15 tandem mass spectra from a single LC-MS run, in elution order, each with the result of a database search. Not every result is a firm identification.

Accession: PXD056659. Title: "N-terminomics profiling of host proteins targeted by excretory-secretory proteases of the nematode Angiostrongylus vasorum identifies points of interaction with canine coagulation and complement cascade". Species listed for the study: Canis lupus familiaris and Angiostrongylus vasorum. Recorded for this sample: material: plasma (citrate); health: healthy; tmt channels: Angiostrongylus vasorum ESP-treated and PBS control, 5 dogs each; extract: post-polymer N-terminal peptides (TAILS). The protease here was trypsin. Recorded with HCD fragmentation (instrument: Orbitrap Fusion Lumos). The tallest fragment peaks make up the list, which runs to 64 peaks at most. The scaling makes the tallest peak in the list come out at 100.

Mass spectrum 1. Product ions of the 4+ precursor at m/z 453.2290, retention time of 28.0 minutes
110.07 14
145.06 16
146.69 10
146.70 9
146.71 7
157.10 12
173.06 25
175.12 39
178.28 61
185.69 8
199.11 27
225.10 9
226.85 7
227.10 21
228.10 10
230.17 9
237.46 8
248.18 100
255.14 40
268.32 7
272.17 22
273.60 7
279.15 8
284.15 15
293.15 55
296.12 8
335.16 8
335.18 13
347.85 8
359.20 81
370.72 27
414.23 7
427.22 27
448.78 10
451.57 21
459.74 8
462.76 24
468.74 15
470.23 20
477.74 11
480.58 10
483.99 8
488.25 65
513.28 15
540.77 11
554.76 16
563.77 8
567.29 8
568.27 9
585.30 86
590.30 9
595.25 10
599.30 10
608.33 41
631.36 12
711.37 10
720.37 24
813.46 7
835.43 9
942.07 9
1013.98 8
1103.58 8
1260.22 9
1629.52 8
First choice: (tmt)-GDTPSHGTGSVPESPR
Estimated confidence: 90%
PTMs: a TMT 6/10/11-plex tag on the N-terminus
Neutral mass: 1808.887 Da
Stretches of unproven order: G1-D2, T3-S10
Ions assigned:
  110.07 imm(H)
  175.12 y1
  230.17 intact tag
  255.14 y2-NH3
  272.17 y2
  284.15 y5-H2O²⁺
  293.15 y5²⁺
  359.20 y3
  470.23 y14³⁺
  488.25 y4
  554.76 b10-H2O²⁺
  563.77 b10²⁺
  567.29 y5-H2O
  568.27 y5-NH3
  585.30 y5

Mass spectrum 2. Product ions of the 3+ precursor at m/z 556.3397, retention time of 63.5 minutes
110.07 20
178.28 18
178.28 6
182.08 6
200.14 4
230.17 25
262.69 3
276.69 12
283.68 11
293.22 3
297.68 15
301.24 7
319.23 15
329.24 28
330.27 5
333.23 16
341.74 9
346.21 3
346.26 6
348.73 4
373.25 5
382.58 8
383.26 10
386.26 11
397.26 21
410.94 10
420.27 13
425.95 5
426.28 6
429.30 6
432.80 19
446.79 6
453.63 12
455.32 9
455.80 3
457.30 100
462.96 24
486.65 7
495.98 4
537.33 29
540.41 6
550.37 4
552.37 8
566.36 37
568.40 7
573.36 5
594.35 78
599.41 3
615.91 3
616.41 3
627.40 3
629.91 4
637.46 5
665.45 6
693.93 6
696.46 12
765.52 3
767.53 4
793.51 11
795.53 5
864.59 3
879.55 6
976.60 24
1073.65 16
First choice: unknown
Neutral mass: 1665.997 Da

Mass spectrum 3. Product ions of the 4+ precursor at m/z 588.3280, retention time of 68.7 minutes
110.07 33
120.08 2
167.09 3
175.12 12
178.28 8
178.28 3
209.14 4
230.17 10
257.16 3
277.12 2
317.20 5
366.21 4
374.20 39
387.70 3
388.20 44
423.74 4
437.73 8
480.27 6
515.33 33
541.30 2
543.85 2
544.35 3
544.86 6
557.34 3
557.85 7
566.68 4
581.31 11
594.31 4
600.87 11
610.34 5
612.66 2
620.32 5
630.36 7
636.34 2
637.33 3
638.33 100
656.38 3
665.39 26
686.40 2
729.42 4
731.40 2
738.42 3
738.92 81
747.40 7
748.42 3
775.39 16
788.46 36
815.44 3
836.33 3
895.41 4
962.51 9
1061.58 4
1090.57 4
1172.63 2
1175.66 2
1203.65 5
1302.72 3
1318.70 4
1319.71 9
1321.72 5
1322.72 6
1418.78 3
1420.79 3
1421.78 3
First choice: (tmt)-SYTGHVFENK(tmt)VDAGIVR
Estimated confidence: 99%
PTMs: a TMT 6/10/11-plex tag on the N-terminus and a TMT 6/10/11-plex tag on K10
Protein: hydroxyisourate hydrolase (LOC489647, A0A8C0MZB2)
Neutral mass: 2349.283 Da
Peptide ends: one end was not made by the enzyme
Stretches of unproven order: G14-V16
Ions assigned:
  110.07 imm(H)
  120.08 imm(F)
  175.12 y1
  230.17 intact tag
  257.16 y2-NH3
  277.12 internal FE
  317.20 b1
  388.20 b5²⁺
  437.73 b6²⁺
  480.27 b2
  515.33 y5
  541.30 b10³⁺
  543.85 y8²⁺
  544.35 y8²⁺ isotope
  581.31 b3
  600.87 y9²⁺
  610.34 a4
  612.66 b12³⁺
  620.32 b4-H2O
  630.36 y6
  636.34 b13³⁺
  638.33 b4
  656.38 y10-H2O²⁺
  665.39 y10²⁺
  686.40 internal NK(tmt)VD
  729.42 y7
  738.92 y11²⁺
  747.40 a5
  748.42 internal FENK(tmt)
  775.39 b5
  788.46 y12²⁺

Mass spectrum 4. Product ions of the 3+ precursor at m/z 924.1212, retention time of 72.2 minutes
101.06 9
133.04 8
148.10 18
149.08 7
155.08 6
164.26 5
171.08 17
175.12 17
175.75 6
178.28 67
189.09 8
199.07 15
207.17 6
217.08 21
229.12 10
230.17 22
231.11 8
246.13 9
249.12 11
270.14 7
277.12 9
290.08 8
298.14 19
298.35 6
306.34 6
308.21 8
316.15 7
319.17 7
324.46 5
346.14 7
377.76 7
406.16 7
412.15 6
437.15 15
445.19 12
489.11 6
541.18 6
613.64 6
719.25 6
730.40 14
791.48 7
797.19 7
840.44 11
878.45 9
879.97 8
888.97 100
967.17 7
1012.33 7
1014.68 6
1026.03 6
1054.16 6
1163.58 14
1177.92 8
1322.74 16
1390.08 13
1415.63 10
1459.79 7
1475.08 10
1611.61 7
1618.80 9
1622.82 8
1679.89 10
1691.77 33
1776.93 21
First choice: DTVEFEC(cam)IPGYHSK(tmt)TNNQVFR
Estimated confidence: 90%
PTMs: carbamidomethylation on C7 and a TMT 6/10/11-plex tag on K14
Protein: Complement factor H (CFH, A0A8C0S2A6)
Neutral mass: 2769.342 Da
Stretches of unproven order: D1-T2, F5-I8, G10-Y11, S13-K14, T15-F20
Ions assigned:
  133.04 imm(C(cam))
  175.12 y1
  189.09 a2
  199.07 b2-H2O
  217.08 b2
  230.17 intact tag
  298.14 b3-H2O
  316.15 b3
  406.16 internal EFE
  437.15 internal FEC(cam)
  445.19 b4
  730.40 y10²⁺
  840.44 y12²⁺
  878.45 y7
  879.97 y13-H2O²⁺
  888.97 y13²⁺
  1163.58 y17²⁺
  1322.74 y9
  1459.79 y10
  1679.89 y12
  1776.93 y13

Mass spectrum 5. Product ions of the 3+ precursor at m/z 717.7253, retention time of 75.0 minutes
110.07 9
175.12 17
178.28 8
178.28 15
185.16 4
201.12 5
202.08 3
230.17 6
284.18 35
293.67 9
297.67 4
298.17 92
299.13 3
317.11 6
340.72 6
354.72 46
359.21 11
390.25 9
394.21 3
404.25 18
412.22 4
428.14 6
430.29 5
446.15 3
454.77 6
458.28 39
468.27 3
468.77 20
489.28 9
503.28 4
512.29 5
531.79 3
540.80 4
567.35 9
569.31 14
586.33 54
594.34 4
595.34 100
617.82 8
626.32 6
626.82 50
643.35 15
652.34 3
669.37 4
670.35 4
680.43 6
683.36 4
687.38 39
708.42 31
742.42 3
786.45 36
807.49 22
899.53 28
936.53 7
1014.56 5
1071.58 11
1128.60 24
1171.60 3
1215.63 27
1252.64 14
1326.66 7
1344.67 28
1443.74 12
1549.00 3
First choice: unassigned
Neutral mass: 2150.154 Da

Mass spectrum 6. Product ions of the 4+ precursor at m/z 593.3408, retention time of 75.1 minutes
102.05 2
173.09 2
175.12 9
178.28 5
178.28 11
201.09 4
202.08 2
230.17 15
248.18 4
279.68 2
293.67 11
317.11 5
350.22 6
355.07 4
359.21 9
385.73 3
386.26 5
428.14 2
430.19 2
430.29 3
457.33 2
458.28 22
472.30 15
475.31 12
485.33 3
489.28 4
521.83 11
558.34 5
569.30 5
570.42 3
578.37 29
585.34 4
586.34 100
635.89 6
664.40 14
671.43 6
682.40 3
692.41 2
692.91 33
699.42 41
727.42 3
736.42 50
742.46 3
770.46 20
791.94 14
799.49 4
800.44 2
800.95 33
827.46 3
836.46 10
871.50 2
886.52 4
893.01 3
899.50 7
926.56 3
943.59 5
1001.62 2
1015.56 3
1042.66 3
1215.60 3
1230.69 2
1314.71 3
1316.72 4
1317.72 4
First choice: (tmt)-EVQLAESGGDLVK(tmt)PGGSLR
Estimated confidence: 75%
Other possibilities: something else (prob. 25%)
Neutral mass: 2369.334 Da
Ions assigned:
  102.05 imm(E)
  173.09 internal AE-CO
  175.12 y1
  201.09 internal AE
  202.08 internal SGG
  230.17 intact tag
  317.11 internal SGGD
  359.21 b1
  430.29 a2
  457.33 internal VK(tmt)
  458.28 b2
  472.30 y7²⁺
  489.28 y5
  521.83 y8²⁺
  558.34 a3
  570.42 internal LVK(tmt)
  578.37 y9²⁺
  586.34 b3
  635.89 y10²⁺
  664.40 y11²⁺
  671.43 a4
  682.40 b4-NH3
  692.91 y12²⁺
  699.42 b4
  727.42 y13-H2O²⁺
  736.42 y13²⁺
  742.46 a5
  770.46 b5
  791.94 y14-H2O²⁺
  800.95 y14²⁺
  827.46 y15-H2O²⁺
  836.46 y15²⁺
  871.50 a6
  893.01 b13²⁺
  899.50 b6
  926.56 y7-NH3
  943.59 y7
  1042.66 y8
  1215.60 b10

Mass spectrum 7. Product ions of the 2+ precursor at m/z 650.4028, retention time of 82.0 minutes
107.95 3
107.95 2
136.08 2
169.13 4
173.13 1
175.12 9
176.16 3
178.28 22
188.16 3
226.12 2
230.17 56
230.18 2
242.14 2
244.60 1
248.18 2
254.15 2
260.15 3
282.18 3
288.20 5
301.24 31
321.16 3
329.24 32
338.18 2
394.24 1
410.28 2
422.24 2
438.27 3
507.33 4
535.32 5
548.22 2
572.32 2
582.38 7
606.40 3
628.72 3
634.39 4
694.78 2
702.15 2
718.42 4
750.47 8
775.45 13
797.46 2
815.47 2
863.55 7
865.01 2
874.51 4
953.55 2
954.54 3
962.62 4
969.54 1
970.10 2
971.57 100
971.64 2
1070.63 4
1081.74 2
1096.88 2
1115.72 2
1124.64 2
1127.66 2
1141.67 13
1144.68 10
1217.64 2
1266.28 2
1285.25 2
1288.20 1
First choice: (tmt)-VPVGPALVYR
Estimated confidence: 99%
PTMs: a TMT 6/10/11-plex tag on the N-terminus
Protein: Alpha-2-HS-glycoprotein (AHSG, A0A8C0P2U0)
Neutral mass: 1298.791 Da
Peptide ends: one end was not made by the enzyme
Stretches of unproven order: P5-A6
Ions assigned:
  136.08 imm(Y)
  175.12 y1
  226.12 internal GPA
  230.17 intact tag
  254.15 internal PVG
  282.18 internal PAL
  301.24 a1
  321.16 y2-NH3
  329.24 b1
  338.18 y2
  422.24 internal PVGPA
  535.32 internal PVGPAL
  582.38 b4
  718.42 y6
  750.47 b6
  775.45 y7
  863.55 b7
  874.51 y8
  954.54 y9-NH3
  962.62 b8
  971.57 y9

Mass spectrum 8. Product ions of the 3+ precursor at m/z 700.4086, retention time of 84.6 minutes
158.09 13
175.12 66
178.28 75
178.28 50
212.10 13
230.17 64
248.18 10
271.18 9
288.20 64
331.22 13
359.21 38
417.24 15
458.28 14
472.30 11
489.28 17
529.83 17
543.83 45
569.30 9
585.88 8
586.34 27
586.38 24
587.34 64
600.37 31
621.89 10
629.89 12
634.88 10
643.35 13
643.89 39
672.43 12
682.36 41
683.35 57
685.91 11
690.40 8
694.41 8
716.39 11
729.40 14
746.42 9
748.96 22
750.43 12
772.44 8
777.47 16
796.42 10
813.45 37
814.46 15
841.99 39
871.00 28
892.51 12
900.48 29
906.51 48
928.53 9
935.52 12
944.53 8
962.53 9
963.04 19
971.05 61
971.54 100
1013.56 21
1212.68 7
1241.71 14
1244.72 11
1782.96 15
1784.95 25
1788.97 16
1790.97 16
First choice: (tmt)-ELQEK(tmt)LSPLGEELR
Estimated confidence: 99%
PTMs: a TMT 6/10/11-plex tag on the N-terminus and a TMT 6/10/11-plex tag on K5
Protein: Apolipoprotein A-I (APOA1, A0A8C0Q1U9)
Neutral mass: 2098.204 Da
Peptide ends: one end was not made by the enzyme
Stretches of unproven order: none
Ions assigned:
  158.09 y1-NH3
  175.12 y1
  230.17 intact tag
  271.18 y2-NH3
  288.20 y2
  331.22 a1
  359.21 b1
  417.24 y3
  472.30 b2
  543.83 b5²⁺
  600.37 b6²⁺
  634.88 b7-H2O²⁺
  643.89 b7²⁺
  685.91 y10²⁺
  694.41 p-H2O³⁺
  716.39 y6
  729.40 b4
  748.96 b9²⁺
  750.43 y11²⁺
  777.47 b10²⁺
  796.42 y7-NH3
  813.45 y7
  814.46 y12²⁺
  841.99 b11²⁺
  871.00 y13²⁺
  900.48 y8
  906.51 b12²⁺
  963.04 b13²⁺
  1013.56 y9

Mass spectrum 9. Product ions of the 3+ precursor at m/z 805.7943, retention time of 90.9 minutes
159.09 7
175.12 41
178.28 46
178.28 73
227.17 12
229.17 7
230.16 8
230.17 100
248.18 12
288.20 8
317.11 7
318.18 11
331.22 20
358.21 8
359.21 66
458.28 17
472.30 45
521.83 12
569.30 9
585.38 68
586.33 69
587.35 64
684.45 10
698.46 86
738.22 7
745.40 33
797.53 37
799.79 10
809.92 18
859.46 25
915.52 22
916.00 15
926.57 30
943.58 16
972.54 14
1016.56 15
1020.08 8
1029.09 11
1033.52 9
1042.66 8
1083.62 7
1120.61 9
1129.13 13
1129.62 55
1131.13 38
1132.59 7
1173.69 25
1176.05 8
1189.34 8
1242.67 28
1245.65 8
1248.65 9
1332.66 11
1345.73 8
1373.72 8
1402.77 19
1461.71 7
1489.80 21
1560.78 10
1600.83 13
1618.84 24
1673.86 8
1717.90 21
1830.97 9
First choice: unassigned
Neutral mass: 2414.361 Da

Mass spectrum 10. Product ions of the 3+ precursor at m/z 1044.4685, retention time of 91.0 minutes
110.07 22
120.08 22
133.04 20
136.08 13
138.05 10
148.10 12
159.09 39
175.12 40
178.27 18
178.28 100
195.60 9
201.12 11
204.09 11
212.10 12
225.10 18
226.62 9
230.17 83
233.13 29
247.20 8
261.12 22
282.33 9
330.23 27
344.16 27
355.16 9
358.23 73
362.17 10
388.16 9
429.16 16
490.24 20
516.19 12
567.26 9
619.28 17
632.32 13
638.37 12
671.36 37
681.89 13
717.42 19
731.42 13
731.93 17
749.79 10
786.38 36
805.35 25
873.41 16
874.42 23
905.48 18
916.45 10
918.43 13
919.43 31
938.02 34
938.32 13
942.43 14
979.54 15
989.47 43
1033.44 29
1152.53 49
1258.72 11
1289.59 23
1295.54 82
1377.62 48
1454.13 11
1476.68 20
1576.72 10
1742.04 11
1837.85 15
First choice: (tmt)-QPTDDSC(cam)FDPYTVSHYAIGEEWER
Estimated confidence: 99%
PTMs: a TMT 6/10/11-plex tag on the N-terminus and carbamidomethylation on C7
Neutral mass: 3130.384 Da
Peptide ends: one end was not made by the enzyme
Stretches of unproven order: P2-D4, F8-D9, P10-S14, G19-E20, W22-E23
Ions assigned:
  110.07 imm(H)
  120.08 imm(F)
  133.04 imm(C(cam))
  136.08 imm(Y)
  159.09 imm(W)
  175.12 y1
  201.12 internal TV
  225.10 internal SH
  230.17 intact tag
  233.13 internal PY-CO
  261.12 internal PY
  330.23 a1
  344.16 internal PYT-H2O
  358.23 b1
  362.17 internal PYT
  388.16 internal SHY
  429.16 internal PTDD
  490.24 y3
  516.19 internal PTDDS
  619.28 y4
  671.36 b4
  786.38 b5
  805.35 y6
  873.41 b6
  918.43 y7
  989.47 y8
  1033.44 b7
  1152.53 y9
  1289.59 y10
  1295.54 b9

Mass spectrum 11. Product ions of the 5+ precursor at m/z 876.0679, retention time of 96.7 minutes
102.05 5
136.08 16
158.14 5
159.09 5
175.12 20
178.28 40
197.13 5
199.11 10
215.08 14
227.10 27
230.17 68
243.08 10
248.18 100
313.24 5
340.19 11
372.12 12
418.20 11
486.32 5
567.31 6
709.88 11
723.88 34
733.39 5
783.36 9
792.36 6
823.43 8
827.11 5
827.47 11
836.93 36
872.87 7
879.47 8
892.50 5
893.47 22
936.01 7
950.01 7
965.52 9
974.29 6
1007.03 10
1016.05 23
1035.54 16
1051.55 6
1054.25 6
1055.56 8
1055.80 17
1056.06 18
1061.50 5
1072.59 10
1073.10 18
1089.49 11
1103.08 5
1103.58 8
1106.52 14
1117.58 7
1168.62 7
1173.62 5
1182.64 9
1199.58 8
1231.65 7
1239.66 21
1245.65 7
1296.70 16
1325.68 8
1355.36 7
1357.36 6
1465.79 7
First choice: (tmt)-C(cam)VEISC(cam)Q(-nh3)K(tmt)PEIINGYLTFEK(tmt)QTYK(tmt)ENER
Estimated confidence: 70%
Other possibilities: something else (prob. 30%)
Neutral mass: 4375.303 Da
Ions assigned:
  102.05 imm(E)
  136.08 imm(Y)
  175.12 y1
  230.17 intact tag
  340.19 internal PEI
  418.20 y3
  723.88 b8²⁺
  827.47 y9²⁺
  836.93 b10²⁺
  893.47 b11²⁺
  950.01 b12²⁺
  965.52 y11²⁺
  1007.03 b13²⁺
  1016.05 y12²⁺
  1035.54 b14²⁺
  1061.50 a7
  1072.59 y13²⁺
  1073.10 y13²⁺ isotope
  1089.49 b7
  1168.62 y7
  1173.62 b16²⁺
  1182.64 y15²⁺
  1239.66 y16²⁺
  1465.79 y20²⁺

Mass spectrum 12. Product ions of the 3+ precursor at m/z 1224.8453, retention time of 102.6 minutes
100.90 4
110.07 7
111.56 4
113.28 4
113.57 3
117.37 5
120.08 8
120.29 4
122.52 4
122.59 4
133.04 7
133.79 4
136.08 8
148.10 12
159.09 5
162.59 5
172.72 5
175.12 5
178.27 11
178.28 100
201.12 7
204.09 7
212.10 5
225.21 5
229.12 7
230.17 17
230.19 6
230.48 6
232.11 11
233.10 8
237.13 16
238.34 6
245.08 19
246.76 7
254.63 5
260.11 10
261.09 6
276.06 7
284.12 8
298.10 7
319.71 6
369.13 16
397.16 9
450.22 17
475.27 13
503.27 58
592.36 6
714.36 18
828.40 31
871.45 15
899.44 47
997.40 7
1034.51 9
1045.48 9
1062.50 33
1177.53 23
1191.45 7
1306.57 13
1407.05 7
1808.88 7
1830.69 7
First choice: (tmt)-SGEPNNAYDEEDC(cam)VEMVASGGWNDVAC(cam)HVTM
Estimated confidence: 60%
Other possibilities: something else (prob. 40%)
Neutral mass: 3671.514 Da
Ions assigned:
  110.07 imm(H)
  133.04 imm(C(cam))
  136.08 imm(Y)
  159.09 imm(W)
  230.17 intact tag
  233.10 y2-H2O
  284.12 internal GEP
  369.13 internal AC(cam)H
  397.16 internal C(cam)HV
  475.27 a3
  503.27 b3
  714.36 b5
  828.40 b6
  871.45 a7
  899.44 b7
  1034.51 a8
  1045.48 b8-NH3
  1062.50 b8
  1177.53 b9
  1306.57 b10

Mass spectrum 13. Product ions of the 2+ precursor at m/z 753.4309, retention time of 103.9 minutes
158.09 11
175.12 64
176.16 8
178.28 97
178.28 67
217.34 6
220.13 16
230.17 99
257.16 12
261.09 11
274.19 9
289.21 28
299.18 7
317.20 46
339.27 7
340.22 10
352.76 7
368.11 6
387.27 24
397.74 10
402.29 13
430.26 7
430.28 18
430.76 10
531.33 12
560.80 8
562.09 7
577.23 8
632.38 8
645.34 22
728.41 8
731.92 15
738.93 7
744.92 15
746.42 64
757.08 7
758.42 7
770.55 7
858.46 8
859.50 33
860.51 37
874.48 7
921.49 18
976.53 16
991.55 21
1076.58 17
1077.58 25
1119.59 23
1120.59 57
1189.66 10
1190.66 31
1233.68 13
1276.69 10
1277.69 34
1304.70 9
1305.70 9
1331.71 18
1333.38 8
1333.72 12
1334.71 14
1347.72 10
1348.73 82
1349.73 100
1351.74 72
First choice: (tmt)-SLTTNIMELVR
Estimated confidence: 99%
PTMs: a TMT 6/10/11-plex tag on the N-terminus
Protein: Fibrinogen alpha chain (FGA, A0A8I3NBI4)
Neutral mass: 1504.847 Da
Peptide ends: one end was not made by the enzyme
Stretches of unproven order: M7-E8
Ions assigned:
  158.09 y1-NH3
  175.12 y1
  230.17 intact tag
  257.16 y2-NH3
  274.19 y2
  289.21 a1
  317.20 b1
  387.27 y3
  402.29 a2
  430.28 b2
  531.33 b3
  632.38 b4
  728.41 b5-H2O
  746.42 b5
  859.50 b6
  874.48 y7
  1076.58 y9
  1119.59 b8
  1189.66 y10

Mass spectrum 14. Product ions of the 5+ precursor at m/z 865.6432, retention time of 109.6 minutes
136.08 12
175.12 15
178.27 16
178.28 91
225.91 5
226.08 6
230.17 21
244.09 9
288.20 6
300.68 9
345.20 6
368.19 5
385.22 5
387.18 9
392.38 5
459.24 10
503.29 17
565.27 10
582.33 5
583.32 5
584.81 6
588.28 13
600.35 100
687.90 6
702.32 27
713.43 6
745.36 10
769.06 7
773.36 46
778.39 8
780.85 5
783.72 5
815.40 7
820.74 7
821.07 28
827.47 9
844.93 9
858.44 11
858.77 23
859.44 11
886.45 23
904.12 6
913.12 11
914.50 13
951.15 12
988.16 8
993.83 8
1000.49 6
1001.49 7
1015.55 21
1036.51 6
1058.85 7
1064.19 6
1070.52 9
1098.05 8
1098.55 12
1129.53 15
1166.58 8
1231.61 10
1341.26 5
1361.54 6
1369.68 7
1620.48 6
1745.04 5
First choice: (tmt)-DNENAINEYSSELEK(tmt)HQLYIEETVTSNIPTNLR via the M+2 peak
Estimated confidence: 98%
PTMs: a TMT 6/10/11-plex tag on the N-terminus and a TMT 6/10/11-plex tag on K15
Neutral mass: 4323.180 Da (M+2 peak)
Stretches of unproven order: Y9-K15, Y19-E22, T23-V24, T30-N31
Ions assigned:
  136.08 imm(Y)
  175.12 y1
  226.08 internal NE-H2O
  230.17 intact tag
  244.09 internal NE
  288.20 y2
  300.68 y5²⁺
  345.20 b1
  385.22 y3-NH3
  459.24 b2
  503.29 y4
  582.33 y5-H2O
  583.32 y5-NH3
  588.28 b3
  600.35 y5
  702.32 b4
  713.43 y6
  745.36 a5
  773.36 b5
  820.74 b17³⁺
  821.07 b17³⁺ isotope
  827.47 y7
  858.44 b18³⁺
  858.77 b18³⁺ isotope
  886.45 b6
  914.50 y8
  1000.49 b7
  1001.49 b7 isotope
  1015.55 y9
  1036.51 b22³⁺
  1098.05 b15²⁺
  1098.55 b15²⁺ isotope
  1129.53 b8
  1166.58 b16²⁺

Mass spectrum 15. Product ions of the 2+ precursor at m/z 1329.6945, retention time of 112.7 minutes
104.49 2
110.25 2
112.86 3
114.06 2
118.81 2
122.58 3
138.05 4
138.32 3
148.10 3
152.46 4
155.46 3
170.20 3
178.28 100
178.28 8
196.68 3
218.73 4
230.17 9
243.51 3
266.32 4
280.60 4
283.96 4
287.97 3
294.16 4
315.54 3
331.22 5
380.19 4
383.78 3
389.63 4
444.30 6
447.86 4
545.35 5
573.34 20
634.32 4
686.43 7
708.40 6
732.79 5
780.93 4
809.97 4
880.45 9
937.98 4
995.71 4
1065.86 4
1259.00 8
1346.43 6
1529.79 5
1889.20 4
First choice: (tmt)-TLEIPGSSDPNIIPDGDFSSLVR
Estimated confidence: 90%
PTMs: a TMT 6/10/11-plex tag on the N-terminus
Neutral mass: 2657.374 Da
Stretches of unproven order: P5-D9, P10-D15, G16-D17, F18-R23
Ions assigned:
  230.17 intact tag
  331.22 b1
  444.30 b2
  545.35 a3
  573.34 b3
  686.43 b4
  708.40 y6
  880.45 y8
  1529.79 y14